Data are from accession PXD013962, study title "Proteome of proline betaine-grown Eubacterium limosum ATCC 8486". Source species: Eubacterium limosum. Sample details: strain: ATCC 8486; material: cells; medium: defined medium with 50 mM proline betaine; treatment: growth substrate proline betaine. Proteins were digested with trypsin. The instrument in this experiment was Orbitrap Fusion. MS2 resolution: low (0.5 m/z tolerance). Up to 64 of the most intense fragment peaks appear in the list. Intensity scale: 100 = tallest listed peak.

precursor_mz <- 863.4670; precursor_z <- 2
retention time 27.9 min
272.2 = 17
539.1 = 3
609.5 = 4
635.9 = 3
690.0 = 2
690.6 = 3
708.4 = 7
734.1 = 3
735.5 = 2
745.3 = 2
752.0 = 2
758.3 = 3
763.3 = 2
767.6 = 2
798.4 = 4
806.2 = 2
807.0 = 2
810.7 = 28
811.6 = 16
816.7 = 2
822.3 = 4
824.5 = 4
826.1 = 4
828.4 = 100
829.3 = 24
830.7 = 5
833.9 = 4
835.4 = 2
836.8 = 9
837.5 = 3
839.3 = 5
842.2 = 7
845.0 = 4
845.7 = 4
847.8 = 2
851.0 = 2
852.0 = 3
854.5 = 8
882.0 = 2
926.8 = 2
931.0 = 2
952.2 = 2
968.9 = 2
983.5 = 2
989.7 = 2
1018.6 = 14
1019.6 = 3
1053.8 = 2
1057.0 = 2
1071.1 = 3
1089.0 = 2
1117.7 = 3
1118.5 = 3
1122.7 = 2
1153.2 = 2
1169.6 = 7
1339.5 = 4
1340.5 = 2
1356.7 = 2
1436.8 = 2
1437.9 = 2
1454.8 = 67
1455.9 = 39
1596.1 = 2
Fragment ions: 272.2: y(2); 1018.6: y(9); 1117.7: y(10); 609.5: b(6); 708.4: b(7); 1454.8: b(14); 1436.8: b(14)-H2O; 854.5: prec-H2O(2+); 1019.6: y(9)+i; 1437.9: b(14)-H2O+i; 1455.9: b(14)+i
Proposed peptide: VGTITHVGLNTFVDPR [very likely]
Modifications: none
Matched intensity: 35%
Residues the ladder does not order: V1-H6, G8-D14, P15-R16